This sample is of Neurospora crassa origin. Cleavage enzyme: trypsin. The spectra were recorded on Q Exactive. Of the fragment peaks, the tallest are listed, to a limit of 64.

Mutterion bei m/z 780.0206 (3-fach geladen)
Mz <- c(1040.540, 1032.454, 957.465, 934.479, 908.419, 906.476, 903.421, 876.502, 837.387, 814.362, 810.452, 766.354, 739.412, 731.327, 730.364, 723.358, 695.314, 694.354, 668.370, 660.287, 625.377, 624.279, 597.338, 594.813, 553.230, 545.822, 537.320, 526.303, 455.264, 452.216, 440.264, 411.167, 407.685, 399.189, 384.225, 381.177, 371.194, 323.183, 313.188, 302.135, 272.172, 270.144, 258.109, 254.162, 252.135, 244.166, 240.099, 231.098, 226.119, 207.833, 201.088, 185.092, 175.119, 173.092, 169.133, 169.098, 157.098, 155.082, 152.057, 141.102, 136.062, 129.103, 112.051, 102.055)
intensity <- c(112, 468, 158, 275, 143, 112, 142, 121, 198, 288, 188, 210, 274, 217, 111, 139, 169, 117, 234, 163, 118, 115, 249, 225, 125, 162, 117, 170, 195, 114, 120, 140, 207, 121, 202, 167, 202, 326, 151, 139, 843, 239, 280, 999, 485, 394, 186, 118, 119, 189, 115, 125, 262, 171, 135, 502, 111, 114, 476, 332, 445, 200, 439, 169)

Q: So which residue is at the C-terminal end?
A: Lysine, written K.

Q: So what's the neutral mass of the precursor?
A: It is 2337.040 Da, since (m/z − 1.00728) × 3 gives that value.

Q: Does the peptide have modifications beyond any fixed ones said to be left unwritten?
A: Yes, the following: phosphorylation on S3 and phosphorylation on S22.

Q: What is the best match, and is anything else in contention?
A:
1. RPS(ph)PAAATAEPATEAAAAAAAS(ph)PK	0.99

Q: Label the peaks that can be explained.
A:
- 244.166: y2 +PK
- 411.167: y3 +S(ph)
- 553.230: y5 +AA
- 624.279: y6 +A
- 695.314: y7 +A
- 766.354: y8 +A
- 837.387: y9 +A
- 908.419: y10 +A
- 254.162: b2 +RP
- 660.287: b6
- 731.327: b7 +A
- 903.421: b9 +TA
- 452.216: b9(2+)
- 1032.454: b10 +E
- 129.103: y1-H2O
- 313.188: y3-H3PO4
- 157.098: y3-H3PO4(2+)
- 384.225: y4-H3PO4
- 455.264: y5-H3PO4
- 526.303: y6-H3PO4
- 597.338: y7-H3PO4
- 668.370: y8-H3PO4
- 739.412: y9-H3PO4
- 810.452: y10-H3PO4
- 1040.540: y12-H3PO4
- 323.183: b3-H3PO4
- 814.362: b8-H2O
- 407.685: b8-H2O(2+)
- 934.479: b10-H3PO4
- 141.102: internal-PA-CO
- 155.082: internal-AT-H2O
- 169.098: internal-PA
- 173.092: internal-AT
- 201.088: internal-AE
- 231.098: internal-TE
- 252.135: internal-PAT-H2O
- 270.144: internal-PAT
- 302.135: internal-TAE
- 399.189: internal-TAEP
- 102.055: E immonium

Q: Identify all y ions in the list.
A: y2, y3, y5, y6, y7, y8, y9 and y10.

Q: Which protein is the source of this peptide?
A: histone deacetylase (hda-3, Q7SEB0), residues 589 to 612.

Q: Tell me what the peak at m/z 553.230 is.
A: m/z 553.230, ion y5, the last 5 residues (AASPK), charge 1+.

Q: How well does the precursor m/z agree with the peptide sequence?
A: The theoretical m/z is 780.0207, which gives an error of -0.1 ppm.